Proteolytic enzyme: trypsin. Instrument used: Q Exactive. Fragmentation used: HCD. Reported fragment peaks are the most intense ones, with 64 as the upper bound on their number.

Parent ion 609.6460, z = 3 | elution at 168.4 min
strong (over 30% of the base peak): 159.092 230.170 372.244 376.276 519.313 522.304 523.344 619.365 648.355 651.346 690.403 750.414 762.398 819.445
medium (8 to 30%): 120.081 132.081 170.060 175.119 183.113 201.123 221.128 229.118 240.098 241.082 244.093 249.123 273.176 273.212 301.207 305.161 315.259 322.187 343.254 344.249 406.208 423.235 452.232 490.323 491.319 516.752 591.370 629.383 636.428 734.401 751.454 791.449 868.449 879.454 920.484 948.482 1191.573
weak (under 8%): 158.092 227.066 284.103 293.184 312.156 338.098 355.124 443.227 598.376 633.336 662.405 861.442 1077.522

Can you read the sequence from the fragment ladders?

The precursor is at m/z 609.6460, its charge is 3+, and its neutral mass is 1825.916 Da.

y series, reading in from the C-terminus, initial value water plus a proton (19.018):
y1 175.119: +156.101 = R
y2 322.187: +147.068 = F
y3 423.235: +101.048 = T
y4 522.304: +99.069 = V
y5 651.346: +129.042 = E
y6 750.414: +99.068 = V
y7 879.454: +129.040 = E
From the last y ion to the whole peptide (MH+): 947.47 = a stretch that the mass alone does not identify

b series, N-terminal residue first, counted from a proton (1.007):
b1 301.207: +300.200 = A with the terminal +229.16
b2 372.244: +71.037 = A
b3 519.313: +147.069 = F
b4 648.355: +129.042 = E
b5 762.398: +114.043 = N
b6 948.482: +186.084 = W
b7 1077.522: +129.040 = E

We match the spectrum to [TMT6plex]-AAFENWEVEVTFR, calculated mass 1825.920 Da.

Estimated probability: 99%
Ion assignments: imm(F) = 120.081, y_1-NH3 = 158.092, imm(W) = 159.092, y_1 = 175.119, internal VT-H2O = 183.113, internal VT = 201.123, internal TF-CO = 221.128, internal EV = 229.118, whole tag = 230.170, internal EN = 244.093, internal TF = 249.123, a_1 = 273.212, b_1 = 301.207, y_2-NH3 = 305.161, y_2 = 322.187, a_2 = 344.249, b_2 = 372.244, y_3-NH3 = 406.208, y_3 = 423.235, a_3 = 491.319, b_3 = 519.313, y_4 = 522.304, y_5-H2O = 633.336, b_4 = 648.355, y_5 = 651.346, a_5 = 734.401, y_6 = 750.414, b_5 = 762.398, y_7-H2O = 861.442, y_7 = 879.454, a_6 = 920.484, b_6 = 948.482, b_7 = 1077.522
Looks chimeric with: [TMT6plex]-LFEAEEQDLFK[TMT6plex] (3+, m/z 609.67): y_1 = 376.276, b_2 = 490.323, y_2 = 523.344, b_3 = 619.365, y_3 = 636.428, b_4 = 690.403, y_4 = 751.454, b_5 = 819.445, b_8 = 1191.573